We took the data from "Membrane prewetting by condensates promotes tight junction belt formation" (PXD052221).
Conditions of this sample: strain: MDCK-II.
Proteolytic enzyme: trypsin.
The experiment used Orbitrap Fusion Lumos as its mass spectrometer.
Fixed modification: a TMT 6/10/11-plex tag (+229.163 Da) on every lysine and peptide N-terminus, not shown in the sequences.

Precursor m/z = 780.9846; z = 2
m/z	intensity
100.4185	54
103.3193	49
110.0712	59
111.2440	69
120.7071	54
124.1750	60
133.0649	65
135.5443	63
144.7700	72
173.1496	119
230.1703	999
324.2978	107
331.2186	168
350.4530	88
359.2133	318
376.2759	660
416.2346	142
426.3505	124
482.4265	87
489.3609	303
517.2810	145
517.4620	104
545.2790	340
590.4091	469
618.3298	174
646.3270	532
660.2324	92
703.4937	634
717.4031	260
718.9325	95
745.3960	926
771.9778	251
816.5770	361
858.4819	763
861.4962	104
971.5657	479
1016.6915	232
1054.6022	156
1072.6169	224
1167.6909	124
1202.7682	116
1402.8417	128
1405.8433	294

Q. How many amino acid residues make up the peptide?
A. 10 amino acid residues.

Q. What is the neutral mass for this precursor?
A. It comes to 1559.955 Da, via (m/z − 1.00728) × 2.

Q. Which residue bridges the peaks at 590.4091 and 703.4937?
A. The spacing comes out at 113.0846. That corresponds to leucine or isoleucine (L/I), residue mass 113.0841.

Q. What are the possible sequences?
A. EGETVILTLK
Estimated confidence: near certain, 99%
Lower-ranked matches: n/a

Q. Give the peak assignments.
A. 376.2759 [y1 +K]; 489.3609 [y2 +L]; 590.4091 [y3 +T]; 703.4937 [y4 +L]; 816.5770 [y5 +I]; 1016.6915 [y7 +TV]; 1202.7682 [y9 +GE]; 359.2133 [b1 +E]; 416.2346 [b2 +G]; 545.2790 [b3 +E]; 646.3270 [b4 +T]; 745.3960 [b5 +V]; 858.4819 [b6 +I]; 971.5657 [b7 +L]; 1072.6169 [b8 +T]; 1054.6022 [b8-H2O]; 1167.6909 [b9-H2O]; 331.2186 [a1]; 517.2810 [a3]; 618.3298 [a4]; 717.4031 [a5]; 771.9778 [parent-H2O²⁺]; 230.1703 [intact tag]

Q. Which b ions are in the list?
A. b1, b2, b3, b4, b5, b6, b7 and b8.

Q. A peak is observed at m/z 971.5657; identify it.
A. You are looking at b7 at m/z 971.5657, which corresponds to the first 7 residues (EGETVIL), charge 1+.

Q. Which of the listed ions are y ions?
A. y1, y2, y3, y4, y5, y7 and y9.